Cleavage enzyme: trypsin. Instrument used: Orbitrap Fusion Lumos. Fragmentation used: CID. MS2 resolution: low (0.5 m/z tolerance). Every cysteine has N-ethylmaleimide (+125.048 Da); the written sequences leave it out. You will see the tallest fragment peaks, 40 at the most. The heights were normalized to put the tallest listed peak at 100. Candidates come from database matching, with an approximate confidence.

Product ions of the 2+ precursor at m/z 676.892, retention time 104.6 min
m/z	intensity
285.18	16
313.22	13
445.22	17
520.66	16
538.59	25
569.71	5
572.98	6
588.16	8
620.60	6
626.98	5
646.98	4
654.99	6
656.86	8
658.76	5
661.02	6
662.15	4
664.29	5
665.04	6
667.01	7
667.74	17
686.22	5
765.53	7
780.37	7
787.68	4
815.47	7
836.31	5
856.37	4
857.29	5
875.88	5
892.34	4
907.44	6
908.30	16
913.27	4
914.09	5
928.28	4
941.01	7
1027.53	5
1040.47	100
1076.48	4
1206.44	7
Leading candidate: AAGIPELLAAVAEK
Chance of being right: 0.90
Close rivals: nothing close
Modified residues: none | Monoisotopic mass: 1351.7711 Da | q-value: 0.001 | Neutral mass: 1351.769 Da
Annotation: a4 at 285.18; b4 at 313.22; y10++ at 520.66; y6 at 588.16; prec-H2O++ at 667.74; b8 at 765.53; b9 at 836.31; b10 at 907.44; y10 at 1040.47; b13 at 1206.44